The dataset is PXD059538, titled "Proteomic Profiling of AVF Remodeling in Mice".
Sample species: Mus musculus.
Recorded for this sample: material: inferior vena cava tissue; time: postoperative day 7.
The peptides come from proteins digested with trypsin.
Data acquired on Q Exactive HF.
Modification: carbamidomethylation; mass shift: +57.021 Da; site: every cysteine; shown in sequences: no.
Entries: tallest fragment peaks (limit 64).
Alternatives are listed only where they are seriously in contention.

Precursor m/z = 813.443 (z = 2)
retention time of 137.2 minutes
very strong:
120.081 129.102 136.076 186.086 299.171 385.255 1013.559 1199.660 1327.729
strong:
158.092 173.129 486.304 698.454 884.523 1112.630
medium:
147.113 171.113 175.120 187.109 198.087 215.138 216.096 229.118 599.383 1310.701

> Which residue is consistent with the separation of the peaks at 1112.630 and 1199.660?
gap=87.030; residue=serine (S); residue mass=87.032

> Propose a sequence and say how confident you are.
NAIQSVEADVLTPIR (prob. 99%)

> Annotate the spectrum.
1199.66 is y11, 1013.56 is y9, 1327.73 is y12, 186.09 is b2, 299.17 is b3, 385.26 is y3, 698.45 is y6, 884.52 is y8, 1112.63 is y10, 158.09 is a2, 486.30 is y4, 1310.70 is y12-17, 175.12 is y1, 187.11 is internal-SV, 599.38 is y5, 198.09 is internal-QS-18, 215.14 is internal-LT, 229.12 is internal-VE, 216.10 is internal-QS